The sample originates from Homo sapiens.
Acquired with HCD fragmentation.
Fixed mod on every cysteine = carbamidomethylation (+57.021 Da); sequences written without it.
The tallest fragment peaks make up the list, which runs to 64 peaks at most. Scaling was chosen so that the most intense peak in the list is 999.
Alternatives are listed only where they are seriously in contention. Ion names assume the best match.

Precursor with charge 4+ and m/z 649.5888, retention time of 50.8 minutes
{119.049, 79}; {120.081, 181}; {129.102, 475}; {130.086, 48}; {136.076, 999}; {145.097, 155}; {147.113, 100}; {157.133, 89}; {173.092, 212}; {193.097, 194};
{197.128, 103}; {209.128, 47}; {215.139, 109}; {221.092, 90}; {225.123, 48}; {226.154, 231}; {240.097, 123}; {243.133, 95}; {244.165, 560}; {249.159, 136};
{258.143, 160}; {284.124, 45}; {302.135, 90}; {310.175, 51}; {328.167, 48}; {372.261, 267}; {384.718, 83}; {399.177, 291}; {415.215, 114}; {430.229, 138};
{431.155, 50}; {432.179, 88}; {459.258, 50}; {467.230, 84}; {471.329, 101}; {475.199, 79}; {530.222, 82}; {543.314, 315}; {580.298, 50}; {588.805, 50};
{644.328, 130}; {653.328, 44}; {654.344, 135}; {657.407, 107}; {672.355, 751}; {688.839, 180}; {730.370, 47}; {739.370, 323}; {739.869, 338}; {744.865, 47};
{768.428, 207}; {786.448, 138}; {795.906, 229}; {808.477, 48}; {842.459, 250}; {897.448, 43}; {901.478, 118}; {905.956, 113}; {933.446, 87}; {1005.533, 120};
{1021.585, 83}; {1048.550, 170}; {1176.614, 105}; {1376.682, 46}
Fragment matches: 147.113 [y1] | 244.165 [y2] | 372.261 [y3] | 471.329 [y4] | 657.407 [y5] | 786.448 [y6] | 901.478 [y7] | 1048.550 [y8] | 1176.614 [y9] | 588.805 [y9++] | 653.328 [y10++] | 1376.682 [y11] | 688.839 [y11++] | 739.370 [y12++] | 795.906 [y13++] | 905.956 [y15++] | 258.143 [b2] | 430.229 [b4] | 543.314 [b5] | 672.355 [b6] | 842.459 [b8] | 1005.533 [b9] | 129.102 [y1-H2O] | 130.086 [y1-NH3] | 226.154 [y2-H2O] | 384.718 [y6-H2O++] | 580.298 [y9-NH3++] | 644.328 [y10-H2O++] | 730.370 [y12-H2O++] | 897.448 [y15-NH3++] | 654.344 [b6-H2O] | 328.167 [b6-NH3++] | 145.097 [TA-CO internal] | 173.092 [TA internal] | 193.097 [GY-CO internal] | 197.128 [LT-H2O internal] | 215.139 [LT internal] | 221.092 [GY internal] | 225.123 [IE-H2O internal] | 243.133 [IE internal] | 284.124 [ETA-H2O internal] | 302.135 [ETA internal] | 415.215 [ETAI internal] | 431.155 [DEW internal] | 530.222 [DEWV internal] | 120.081 [imm(F)] | 136.076 [imm(Y)] | 739.869 [y12++ M+1]
Candidate: KETAIELGYLTAEQFDEWVKPK
How sure: near certain, 99%
Mods: none | Chemical formula: C120H183N27O37 | Error: -0.3 ppm | Matched intensity: 84% | Backbone bonds with an ion: 19 of 21 | Taxon: Homo sapiens | Neutral mass: 2594.326 Da | Order not shown by the fragments: K1-E2, T3-A4